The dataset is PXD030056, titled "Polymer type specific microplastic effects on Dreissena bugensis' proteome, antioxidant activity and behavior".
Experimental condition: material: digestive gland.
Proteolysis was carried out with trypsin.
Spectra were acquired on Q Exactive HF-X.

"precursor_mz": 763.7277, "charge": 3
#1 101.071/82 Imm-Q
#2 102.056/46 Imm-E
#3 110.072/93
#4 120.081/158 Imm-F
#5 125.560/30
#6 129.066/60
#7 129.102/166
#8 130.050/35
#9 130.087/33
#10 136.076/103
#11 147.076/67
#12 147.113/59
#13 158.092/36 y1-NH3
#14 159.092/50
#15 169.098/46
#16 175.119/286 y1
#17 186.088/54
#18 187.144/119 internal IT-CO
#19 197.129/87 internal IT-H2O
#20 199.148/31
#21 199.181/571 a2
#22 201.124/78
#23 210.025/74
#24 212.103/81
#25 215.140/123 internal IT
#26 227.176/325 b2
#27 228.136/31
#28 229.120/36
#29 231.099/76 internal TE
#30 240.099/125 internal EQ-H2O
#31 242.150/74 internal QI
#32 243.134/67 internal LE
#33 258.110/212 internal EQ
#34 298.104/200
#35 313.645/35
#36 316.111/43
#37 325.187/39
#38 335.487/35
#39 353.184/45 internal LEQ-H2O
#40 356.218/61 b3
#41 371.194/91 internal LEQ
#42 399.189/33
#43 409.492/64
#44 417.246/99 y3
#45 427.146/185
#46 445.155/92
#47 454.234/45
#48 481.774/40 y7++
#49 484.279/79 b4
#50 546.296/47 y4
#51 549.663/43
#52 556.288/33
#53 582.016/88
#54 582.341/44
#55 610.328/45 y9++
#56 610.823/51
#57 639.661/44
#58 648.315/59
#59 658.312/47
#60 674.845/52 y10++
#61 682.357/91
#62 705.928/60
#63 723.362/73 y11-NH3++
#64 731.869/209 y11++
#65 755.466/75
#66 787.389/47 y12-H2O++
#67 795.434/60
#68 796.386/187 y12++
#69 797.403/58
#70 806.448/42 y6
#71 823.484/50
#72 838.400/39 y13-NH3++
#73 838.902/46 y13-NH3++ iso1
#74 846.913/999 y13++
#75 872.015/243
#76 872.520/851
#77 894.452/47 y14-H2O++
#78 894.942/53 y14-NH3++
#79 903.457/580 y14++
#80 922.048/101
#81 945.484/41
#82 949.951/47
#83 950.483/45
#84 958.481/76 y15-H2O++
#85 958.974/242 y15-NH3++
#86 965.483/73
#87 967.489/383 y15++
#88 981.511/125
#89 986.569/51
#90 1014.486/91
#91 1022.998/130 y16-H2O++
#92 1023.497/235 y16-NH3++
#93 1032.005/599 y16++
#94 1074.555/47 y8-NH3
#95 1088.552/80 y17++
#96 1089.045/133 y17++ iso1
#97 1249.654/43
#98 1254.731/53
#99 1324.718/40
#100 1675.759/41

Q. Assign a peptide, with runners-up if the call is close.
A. LLEQITENEQERLFELER (firm)